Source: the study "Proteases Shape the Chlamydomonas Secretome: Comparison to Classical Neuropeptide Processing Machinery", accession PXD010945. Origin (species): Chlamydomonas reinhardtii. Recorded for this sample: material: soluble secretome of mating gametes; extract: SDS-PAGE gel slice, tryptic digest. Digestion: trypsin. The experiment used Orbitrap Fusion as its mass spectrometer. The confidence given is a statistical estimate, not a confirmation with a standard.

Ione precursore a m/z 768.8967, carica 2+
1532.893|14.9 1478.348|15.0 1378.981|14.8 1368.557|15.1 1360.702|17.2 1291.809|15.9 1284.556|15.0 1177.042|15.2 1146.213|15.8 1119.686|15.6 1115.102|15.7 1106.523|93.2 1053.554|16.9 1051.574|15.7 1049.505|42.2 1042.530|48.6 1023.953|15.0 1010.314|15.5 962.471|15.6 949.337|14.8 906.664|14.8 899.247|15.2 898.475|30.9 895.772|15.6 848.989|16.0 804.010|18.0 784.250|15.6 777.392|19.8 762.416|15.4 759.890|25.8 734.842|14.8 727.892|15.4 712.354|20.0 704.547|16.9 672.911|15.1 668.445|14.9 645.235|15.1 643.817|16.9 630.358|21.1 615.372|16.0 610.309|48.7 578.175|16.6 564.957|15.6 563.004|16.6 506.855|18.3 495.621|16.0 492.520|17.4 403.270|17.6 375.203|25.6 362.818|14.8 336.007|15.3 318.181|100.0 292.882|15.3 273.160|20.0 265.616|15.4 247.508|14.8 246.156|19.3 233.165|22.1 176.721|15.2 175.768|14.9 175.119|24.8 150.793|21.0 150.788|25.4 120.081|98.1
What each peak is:
* 175.119 = y1
* 246.156 = y2
* 630.358 = y6
* 777.392 = y7
* 962.471 = y9
* 1049.505 = y10
* 1106.523 = y11
* 610.309 = y12^2
* 712.354 = y14^2
* 318.181 = b3
* 898.475 = y9-64
* 1042.530 = y11-64
* 759.890 = parent-18^2
* 375.203 = GFLG internal
* 120.081 = Imm-F
Call: IGFLGSGQM[+15.9949]AEALAR (99%)
Elemental formula: C66H109N19O21S | Monoisotopic mass: 1535.7766 Da | Mass error: +1.5 ppm | Source protein: Pyrroline-5-carboxylate reductase (CHLRE_03g154550v5, A8J7M2) | Residues the ladder does not order: G2-F3, G7-Q8, A10-L13